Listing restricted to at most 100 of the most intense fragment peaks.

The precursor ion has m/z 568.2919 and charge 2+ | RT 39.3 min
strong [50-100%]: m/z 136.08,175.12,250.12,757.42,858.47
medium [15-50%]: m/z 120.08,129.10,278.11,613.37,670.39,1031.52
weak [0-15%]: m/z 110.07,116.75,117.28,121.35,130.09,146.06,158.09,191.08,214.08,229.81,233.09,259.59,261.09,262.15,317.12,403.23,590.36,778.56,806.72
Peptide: NYTSGPLLDR [0.99]
Modifications: none | Elemental formula: C49H78N14O17 | Precursor error: +2.0 ppm | Bonds covered: 6 of 9 | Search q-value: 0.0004 | Source protein: Inositol oxygenase (MIOX, Q9UGB7) | Location: 30-39
Peak identities: imm(Y) 136.08 | y1-NH3 158.09 | y1 175.12 | a2 250.12 | b2-NH3 261.09 | b2 278.11 | y3 403.23 | y5 613.37 | y6 670.39 | y7 757.42 | y8 858.47

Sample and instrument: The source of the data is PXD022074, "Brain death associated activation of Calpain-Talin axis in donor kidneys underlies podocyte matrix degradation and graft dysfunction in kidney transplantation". Species of origin: Homo sapiens. Conditions of this sample: run type: fraction series; material: kidney cortex biopsy, pooled; fraction: gel slice 17. The sample was digested using trypsin. Instrument for these spectra: Q Exactive HF.